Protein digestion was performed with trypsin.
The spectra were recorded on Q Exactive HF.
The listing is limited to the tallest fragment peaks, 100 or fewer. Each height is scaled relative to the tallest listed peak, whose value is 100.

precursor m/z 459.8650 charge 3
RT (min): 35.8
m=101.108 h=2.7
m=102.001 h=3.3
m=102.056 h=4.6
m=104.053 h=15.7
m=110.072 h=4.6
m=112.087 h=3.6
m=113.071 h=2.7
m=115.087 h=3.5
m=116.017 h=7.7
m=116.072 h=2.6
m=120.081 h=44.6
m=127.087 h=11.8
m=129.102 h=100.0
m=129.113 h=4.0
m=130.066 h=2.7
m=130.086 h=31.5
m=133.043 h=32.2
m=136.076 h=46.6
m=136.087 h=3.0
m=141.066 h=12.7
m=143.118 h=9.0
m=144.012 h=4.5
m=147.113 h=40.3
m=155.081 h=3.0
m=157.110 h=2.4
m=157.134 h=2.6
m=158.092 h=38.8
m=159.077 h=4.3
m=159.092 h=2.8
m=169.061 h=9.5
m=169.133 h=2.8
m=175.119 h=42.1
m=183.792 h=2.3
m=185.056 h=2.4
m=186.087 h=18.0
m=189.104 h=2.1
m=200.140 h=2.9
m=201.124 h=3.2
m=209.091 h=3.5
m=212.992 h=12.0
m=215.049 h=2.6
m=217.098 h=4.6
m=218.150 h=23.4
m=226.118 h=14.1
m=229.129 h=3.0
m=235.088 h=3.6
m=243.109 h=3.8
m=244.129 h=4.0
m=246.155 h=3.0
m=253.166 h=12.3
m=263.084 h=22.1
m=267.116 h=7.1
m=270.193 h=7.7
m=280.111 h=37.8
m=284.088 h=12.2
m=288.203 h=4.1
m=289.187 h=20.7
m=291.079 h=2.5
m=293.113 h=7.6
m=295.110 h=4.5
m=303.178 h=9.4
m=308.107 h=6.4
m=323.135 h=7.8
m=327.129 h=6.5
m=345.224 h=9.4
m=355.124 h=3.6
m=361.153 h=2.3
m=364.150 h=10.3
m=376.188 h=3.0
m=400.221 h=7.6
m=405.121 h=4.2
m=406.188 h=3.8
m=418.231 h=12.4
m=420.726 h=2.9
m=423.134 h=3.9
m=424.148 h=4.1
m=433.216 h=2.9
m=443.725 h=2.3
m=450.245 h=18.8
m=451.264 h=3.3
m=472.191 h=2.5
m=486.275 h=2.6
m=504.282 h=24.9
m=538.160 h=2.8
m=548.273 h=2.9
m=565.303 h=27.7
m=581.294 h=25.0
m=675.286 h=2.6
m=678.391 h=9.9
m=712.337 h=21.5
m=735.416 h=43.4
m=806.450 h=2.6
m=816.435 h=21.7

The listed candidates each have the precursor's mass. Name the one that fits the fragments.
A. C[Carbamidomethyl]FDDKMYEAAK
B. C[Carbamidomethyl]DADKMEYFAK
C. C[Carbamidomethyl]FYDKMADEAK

A, i.e. C[Carbamidomethyl]FDDKMYEAAK.

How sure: almost certain
Explained peaks:
mz,ion
129.102,y1-H2O
136.076,immonium Y
120.081,immonium F
147.113,y1
280.111,a2
133.043,a1
130.086,y1-NH3
581.294,y5
218.150,y2
712.337,y6
289.187,y3
104.053,immonium M
418.231,y4
364.150,internal YEA
400.221,y4-H2O
308.107,b2
102.056,immonium E
405.121,b3-H2O
423.134,b3
201.124,y2-NH3
200.140,y2-H2O
538.160,b4
101.108,immonium K
Further peaks fit a co-eluting peptide: NAGINYIR (2+), giving y1 175.119, b2 186.087, b3 243.109, y2 288.203, y3 451.264, y5 678.391, y6 735.416, y7 806.450